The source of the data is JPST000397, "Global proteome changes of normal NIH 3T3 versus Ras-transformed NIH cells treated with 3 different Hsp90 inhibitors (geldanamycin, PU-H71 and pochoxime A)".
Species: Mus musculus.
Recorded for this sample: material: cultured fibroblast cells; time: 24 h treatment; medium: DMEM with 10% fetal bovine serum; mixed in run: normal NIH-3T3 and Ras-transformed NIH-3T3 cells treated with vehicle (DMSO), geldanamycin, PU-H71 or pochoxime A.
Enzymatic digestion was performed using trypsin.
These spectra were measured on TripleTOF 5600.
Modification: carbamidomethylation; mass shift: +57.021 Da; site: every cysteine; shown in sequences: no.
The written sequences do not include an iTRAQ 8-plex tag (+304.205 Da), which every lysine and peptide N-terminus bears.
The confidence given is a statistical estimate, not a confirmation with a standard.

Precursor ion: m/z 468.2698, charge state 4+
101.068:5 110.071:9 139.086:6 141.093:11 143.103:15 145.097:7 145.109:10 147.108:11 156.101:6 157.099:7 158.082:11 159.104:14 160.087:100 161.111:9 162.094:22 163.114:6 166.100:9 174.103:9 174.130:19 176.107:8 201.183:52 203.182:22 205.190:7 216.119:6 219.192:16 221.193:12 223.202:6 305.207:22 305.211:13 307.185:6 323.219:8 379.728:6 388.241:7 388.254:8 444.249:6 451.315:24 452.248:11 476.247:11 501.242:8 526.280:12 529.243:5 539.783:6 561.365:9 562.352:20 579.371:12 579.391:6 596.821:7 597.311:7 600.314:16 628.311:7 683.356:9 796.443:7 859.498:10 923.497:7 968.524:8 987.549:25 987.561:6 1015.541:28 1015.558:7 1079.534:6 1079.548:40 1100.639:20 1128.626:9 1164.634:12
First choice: M[Oxidation]VDREQLVQK [90%]
Modifications: oxidation on M1 | Chemical formula: C66[13C]14H140N22[15N]2O24S | Precursor mass error: -5.5 ppm | Backbone bonds with an ion: 6 of 9 | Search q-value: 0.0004 | From protein: 14-3-3 protein gamma (Ywhag, P61982) | Protein positions: 1-10 | Species: Mus musculus | Order taken from the database: V2-E5
Peak identities:
y(1)	451.32
y(2)	579.37
b(1)	452.25
b(5)²⁺	476.25
b(6)	1079.55
b(7)²⁺	596.82
y(2)-H2O	561.37
y(2)-NH3	562.35
b(6)-CH4SO	1015.54
b(7)-CH4SO	1128.63
whole tag	305.21